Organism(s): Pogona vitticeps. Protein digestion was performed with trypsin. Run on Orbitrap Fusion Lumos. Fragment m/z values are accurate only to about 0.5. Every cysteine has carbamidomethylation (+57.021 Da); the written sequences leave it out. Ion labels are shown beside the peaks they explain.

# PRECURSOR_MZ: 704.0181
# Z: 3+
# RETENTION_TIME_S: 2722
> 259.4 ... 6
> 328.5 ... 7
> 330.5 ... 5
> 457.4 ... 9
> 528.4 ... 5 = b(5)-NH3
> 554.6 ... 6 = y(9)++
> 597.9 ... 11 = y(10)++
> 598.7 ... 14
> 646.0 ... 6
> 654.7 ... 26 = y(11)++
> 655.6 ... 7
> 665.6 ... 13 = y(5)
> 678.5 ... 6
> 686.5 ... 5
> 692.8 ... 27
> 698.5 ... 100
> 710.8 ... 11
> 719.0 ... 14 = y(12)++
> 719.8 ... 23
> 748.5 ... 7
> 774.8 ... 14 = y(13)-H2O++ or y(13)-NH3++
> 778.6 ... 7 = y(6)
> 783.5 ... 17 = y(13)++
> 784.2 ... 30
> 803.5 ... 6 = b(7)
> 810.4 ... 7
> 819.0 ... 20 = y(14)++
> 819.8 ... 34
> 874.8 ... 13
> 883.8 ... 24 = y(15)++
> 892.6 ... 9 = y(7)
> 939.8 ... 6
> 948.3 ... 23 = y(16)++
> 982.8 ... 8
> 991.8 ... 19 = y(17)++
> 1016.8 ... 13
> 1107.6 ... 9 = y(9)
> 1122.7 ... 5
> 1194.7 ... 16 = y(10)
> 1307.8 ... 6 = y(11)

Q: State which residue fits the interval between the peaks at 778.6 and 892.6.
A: Observed 114.0, residue mass 114.0, matched to asparagine (N).

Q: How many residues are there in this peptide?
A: Length: 18 residues.

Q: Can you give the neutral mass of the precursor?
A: The neutral mass is 2109.032 Da, from (m/z − 1.00728) × 3.

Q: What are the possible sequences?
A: QSEEAEELSNTNLSKFRK
Reliability: 0.99